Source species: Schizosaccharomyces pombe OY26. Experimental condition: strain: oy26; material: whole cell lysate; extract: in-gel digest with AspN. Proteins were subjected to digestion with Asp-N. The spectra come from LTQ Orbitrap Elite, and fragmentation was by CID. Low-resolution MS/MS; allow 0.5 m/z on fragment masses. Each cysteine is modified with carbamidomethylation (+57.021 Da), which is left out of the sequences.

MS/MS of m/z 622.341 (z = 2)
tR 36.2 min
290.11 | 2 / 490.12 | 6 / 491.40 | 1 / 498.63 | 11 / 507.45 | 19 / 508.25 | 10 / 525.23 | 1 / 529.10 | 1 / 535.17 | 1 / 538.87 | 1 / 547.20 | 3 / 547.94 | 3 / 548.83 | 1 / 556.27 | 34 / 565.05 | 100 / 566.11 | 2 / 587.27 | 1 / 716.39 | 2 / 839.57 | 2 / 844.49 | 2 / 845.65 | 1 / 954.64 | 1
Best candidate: DQRKLIAERD
Confidence: 0.99
Calculated mass: 1242.6680 Da | Bonds covered: 4 of 9 | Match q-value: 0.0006 | From protein: Uncharacterized protein C458.02c (SPAC458.02c, Q9P3W6) | Location: 203-212 | Taxon: Schizosaccharomyces pombe | Order not fixed by the main ion series: Q2-R3, K4-I6, A7-E8, R9-D10
Annotation: y2 at 290.11; y4 at 490.12; y7 at 844.49; y9(2+) at 565.05; b9(2+) or y9-H2O(2+) at 556.27; y7+i at 845.65